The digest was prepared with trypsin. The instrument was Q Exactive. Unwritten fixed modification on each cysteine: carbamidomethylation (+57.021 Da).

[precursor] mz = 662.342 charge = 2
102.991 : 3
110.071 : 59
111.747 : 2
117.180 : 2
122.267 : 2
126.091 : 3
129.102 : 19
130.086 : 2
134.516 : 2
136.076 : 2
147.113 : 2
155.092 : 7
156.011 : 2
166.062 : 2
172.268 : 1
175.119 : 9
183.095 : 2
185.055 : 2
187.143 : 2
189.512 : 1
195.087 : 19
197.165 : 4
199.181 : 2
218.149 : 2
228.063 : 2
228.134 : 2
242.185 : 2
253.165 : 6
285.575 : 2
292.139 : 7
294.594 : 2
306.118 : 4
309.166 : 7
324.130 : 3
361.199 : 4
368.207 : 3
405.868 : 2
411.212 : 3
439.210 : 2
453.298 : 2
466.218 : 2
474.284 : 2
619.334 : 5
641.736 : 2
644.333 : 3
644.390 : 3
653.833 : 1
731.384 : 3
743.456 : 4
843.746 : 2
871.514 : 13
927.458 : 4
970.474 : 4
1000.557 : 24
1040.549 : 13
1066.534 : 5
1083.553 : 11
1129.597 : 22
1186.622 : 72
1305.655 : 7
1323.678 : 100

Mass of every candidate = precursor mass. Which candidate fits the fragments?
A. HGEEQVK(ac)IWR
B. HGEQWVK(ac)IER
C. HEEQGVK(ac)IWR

A, i.e. HGEEQVK(ac)IWR. The matched b and y ions number 11 for A, 6 for B and 6 for C.

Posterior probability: 0.99
Explained peaks: imm. H 110.071 | imm. K(ac)-NH3 126.091 | y1 175.119 | b2 195.087 | QV internal 228.134 | b3-H2O 306.118 | b3 324.130 | y2 361.199 | y3 474.284 | y4 644.390 | prec-NH3^2 653.833 | y5 743.456 | y6 871.514 | y7 1000.557 | y8 1129.597 | y9 1186.622 | prec 1323.678